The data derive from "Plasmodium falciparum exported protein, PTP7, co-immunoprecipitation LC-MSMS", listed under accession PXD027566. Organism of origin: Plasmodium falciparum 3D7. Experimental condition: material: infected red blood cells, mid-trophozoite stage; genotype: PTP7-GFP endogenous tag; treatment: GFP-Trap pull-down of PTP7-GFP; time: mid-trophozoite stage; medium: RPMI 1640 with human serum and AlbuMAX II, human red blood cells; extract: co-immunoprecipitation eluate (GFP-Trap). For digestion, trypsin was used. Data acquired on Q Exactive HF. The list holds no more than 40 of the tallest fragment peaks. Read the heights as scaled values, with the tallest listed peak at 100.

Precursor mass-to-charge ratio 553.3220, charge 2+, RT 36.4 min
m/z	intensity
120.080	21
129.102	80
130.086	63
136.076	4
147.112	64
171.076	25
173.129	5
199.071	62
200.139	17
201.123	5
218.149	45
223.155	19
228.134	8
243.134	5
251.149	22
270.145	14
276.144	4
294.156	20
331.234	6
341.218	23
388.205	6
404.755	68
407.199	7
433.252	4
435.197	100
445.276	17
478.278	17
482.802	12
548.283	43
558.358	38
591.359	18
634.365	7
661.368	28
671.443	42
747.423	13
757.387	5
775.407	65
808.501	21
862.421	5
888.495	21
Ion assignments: 129.102 y1-H2O, 130.086 y1-NH3, 147.112 y1, 171.076 a2, 199.071 b2, 200.139 y2-H2O, 201.123 y2-NH3, 218.149 y2, 223.155 HI-CO internal, 228.134 IN internal, 251.149 HI internal, 270.145 a3, 294.156 GVH internal, 331.234 y3, 341.218 IIN internal, 388.205 b7++, 404.755 y7++, 407.199 a4, 435.197 b4, 445.276 y4, 478.278 HIIN internal, 482.802 y9++, 548.283 b5, 558.358 y5, 661.368 b6, 671.443 y6, 775.407 b7, 808.501 y7, 888.495 b8
Putative IDs:
1. (+26.02)-DGVHIINLAK (prob. 90%)
Mods: an acetaldehyde adduct on the N-terminus
Calculated monoisotopic mass: 1104.6291 Da
Matched intensity: 91%
Protein: Small ribosomal subunit protein uS2 (RPS2, Q8IJD4)
Position in protein: 43-52
Organism: Plasmodium falciparum
Observed mass: 1104.629 Da